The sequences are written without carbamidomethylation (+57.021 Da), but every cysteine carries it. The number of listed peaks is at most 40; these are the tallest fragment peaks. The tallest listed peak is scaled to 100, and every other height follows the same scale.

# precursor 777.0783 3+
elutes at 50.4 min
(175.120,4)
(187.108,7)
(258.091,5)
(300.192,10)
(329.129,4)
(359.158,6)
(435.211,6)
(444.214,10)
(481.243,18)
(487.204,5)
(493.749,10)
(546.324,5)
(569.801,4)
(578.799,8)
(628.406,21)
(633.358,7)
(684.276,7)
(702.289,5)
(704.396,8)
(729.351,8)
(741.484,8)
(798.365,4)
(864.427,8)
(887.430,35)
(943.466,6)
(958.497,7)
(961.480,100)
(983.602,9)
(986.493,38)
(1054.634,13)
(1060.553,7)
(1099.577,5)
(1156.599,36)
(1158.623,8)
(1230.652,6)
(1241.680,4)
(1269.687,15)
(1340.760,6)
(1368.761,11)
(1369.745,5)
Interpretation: NRLETDSAVIGLVPCASGGTAIK
Estimated probability: 99%
Modified residues: only the fixed ones | Molecular formula: C98H169N29O34S | Calculated monoisotopic mass: 2328.2107 Da | Error: +1.0 ppm | Bonds covered: 11 of 22 | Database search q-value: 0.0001 | Source protein: Probable carbohydrate esterase At4g34215 (At4g34215, Q8L9J9) | Protein positions: 104-126 | Measured neutral mass: 2328.213 Da | Order not shown by the fragments: N1-D6, S7-A8, G18-K23
Ions assigned:
961.480	y10
986.493	b9
1156.599	b11
887.430	b8
481.243	y10^2
1269.687	b12
1368.761	b13
444.214	b8^2
493.749	b9^2
578.799	b11^2
864.427	y9
704.396	y8
729.351	b6
633.358	y7
1060.553	y11
958.497	a9
435.211	b8-H2O^2
943.466	y10-H2O
1230.652	y13
1340.760	a13
258.091	internal PC
1099.577	b10
546.324	y6
569.801	b11-H2O^2
1241.680	a12
329.129	internal PCA

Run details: Apoplastic fluid or o-chlorophenol-extracted culture medium proteins (or gel pieces) reduced with TCEP, alkylated, Lys-C/trypsin digested, C18 desalted; flagellin digests extracted without trypsin. Nano-LC C18, Q Exactive DDA, HCD top10. The sample: organism: Arabidopsis thaliana; strain: Columbia; material: submerged culture medium; genotype: wild type; medium: B5 liquid medium with 1% sucrose; extract: Lys-C/trypsin digest. Protease used: trypsin. Instrument: Q Exactive, HCD.